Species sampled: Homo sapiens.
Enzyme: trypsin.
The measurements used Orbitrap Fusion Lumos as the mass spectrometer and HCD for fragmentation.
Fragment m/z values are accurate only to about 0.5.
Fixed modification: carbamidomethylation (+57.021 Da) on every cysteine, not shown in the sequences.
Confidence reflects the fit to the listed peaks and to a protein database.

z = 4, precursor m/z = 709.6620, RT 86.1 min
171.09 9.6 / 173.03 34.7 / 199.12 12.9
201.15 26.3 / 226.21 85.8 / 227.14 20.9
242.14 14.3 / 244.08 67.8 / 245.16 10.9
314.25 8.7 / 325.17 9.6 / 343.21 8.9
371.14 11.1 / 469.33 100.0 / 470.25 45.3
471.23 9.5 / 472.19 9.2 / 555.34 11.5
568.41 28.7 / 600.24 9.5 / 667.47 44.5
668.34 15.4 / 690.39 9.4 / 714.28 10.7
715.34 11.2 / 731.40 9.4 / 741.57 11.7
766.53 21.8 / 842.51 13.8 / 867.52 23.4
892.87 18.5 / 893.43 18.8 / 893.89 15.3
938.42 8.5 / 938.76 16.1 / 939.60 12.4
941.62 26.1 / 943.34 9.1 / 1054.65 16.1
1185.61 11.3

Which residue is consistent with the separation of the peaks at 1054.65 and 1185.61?
The spacing comes out at 130.96. That corresponds to methionine (M), residue mass 131.04.

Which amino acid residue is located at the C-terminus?
K, that is, lysine.

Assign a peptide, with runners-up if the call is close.
1) SILKLDGDVLMKDVQEIATVVVPKPK (99%)

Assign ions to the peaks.
469.33 y4; 226.21 y2-18; 244.08 y2; 667.47 y6; 173.03 a2; 568.41 y5; 201.15 b2; 941.62 b9; 867.52 y8; 766.53 y7; 893.43 b16^2; 1054.65 b10; 938.76 y9; 668.34 y6 iso1; 842.51 b8; 555.34 b5; 1185.61 b11; 715.34 b13^2; 314.25 b3

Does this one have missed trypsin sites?
2 skipped, after K4 and K12.

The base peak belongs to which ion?
m/z 469.33: y4, the last 4 residues (PKPK), charge 1+.